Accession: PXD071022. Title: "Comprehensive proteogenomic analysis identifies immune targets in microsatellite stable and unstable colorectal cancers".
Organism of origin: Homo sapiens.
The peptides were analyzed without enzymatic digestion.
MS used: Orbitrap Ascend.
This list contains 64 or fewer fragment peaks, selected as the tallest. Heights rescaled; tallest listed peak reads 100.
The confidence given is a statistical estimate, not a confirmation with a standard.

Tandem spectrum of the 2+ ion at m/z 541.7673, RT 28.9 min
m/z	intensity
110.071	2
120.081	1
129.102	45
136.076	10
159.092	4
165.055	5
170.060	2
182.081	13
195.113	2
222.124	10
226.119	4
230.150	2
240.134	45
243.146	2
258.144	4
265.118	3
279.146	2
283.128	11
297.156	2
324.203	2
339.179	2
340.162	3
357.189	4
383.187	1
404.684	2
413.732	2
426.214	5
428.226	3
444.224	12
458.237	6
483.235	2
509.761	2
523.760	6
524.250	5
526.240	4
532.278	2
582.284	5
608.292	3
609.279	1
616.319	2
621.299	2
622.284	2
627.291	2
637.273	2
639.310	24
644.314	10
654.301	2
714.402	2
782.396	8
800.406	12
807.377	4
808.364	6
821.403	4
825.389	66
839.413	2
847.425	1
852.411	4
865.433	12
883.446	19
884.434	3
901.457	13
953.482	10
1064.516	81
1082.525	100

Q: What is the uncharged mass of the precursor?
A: The calculation (m/z − 1.00728) × 2 returns 1081.520 Da.

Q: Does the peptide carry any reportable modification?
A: None.

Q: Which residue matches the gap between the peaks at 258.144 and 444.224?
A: Gap of 186.080 observed, consistent with residue mass 186.079 for tryptophan (W).

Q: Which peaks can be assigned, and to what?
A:
136.076	imm(Y)
159.092	imm(W)
182.081	y1
230.150	a2
240.134	b2-H2O
243.146	int. NK
258.144	b2
265.118	y2-H2O
283.128	y2
357.189	int. GGNK
404.684	y7-NH3²⁺
426.214	b3-H2O
444.224	b3
483.235	b4-H2O
582.284	y5
621.299	y6-H2O
622.284	y6-NH3
639.310	y6
654.301	b6-H2O
782.396	b7-H2O
800.406	b7
807.377	y7-H2O
808.364	y7-NH3
825.389	y7
883.446	b8-H2O
884.434	b8-NH3
901.457	b8
953.482	y8
1082.525	p

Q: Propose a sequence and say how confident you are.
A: EKWGGNKTY - secure